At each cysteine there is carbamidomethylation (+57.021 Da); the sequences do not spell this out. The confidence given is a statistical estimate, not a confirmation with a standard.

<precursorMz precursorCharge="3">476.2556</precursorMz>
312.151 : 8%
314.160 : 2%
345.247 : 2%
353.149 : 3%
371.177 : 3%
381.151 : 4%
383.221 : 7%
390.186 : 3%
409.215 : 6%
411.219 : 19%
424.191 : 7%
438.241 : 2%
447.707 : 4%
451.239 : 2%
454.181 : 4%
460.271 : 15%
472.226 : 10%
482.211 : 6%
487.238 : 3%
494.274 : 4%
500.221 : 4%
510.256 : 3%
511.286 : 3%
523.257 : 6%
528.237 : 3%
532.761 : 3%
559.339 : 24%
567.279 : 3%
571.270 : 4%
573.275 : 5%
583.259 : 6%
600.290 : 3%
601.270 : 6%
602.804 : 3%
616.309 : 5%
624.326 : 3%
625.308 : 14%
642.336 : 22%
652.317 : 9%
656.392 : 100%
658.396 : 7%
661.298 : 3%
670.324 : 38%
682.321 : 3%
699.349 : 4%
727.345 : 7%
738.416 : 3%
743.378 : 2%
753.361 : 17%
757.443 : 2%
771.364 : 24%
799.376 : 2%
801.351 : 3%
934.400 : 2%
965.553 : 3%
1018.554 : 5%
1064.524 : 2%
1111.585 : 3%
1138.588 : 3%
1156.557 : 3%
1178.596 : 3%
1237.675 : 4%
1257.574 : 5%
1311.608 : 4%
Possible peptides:
  AVTHGGFTPVDVVK [0.99]
Modified residues: none; Molecular formula: C65H103N17O19; Precursor mass error: -11.6 ppm; From protein: Mitochondrial phosphate carrier protein (PDIGIT_LOCUS9679, A0A9W4XT27); Precursor neutral mass: 1425.745 Da; Peptide ends: one end was not made by the enzyme; Order not fixed by the main ion series: A1-H4, V12-K14
Fragment matches: y3 = 345.247, y4 = 460.271, y5 = 559.339, y6 = 656.392, y7 = 757.443, y10 = 1018.554, b4 = 409.215, b6 = 523.257, b7 = 670.324, b8 = 771.364, y11-NH3 = 1138.588, b7-H2O = 652.317, b8-H2O = 753.361, b11-H2O^2+ = 532.761, a8 = 743.378, PVD internal = 312.151, PVDV internal = 411.219

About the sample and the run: The sample analysed here came from Periconia digitata. Conditions of this sample: strain: Y3 (CNCM I-4278); material: mycelium. Protease: trypsin. Spectra from timsTOF Pro.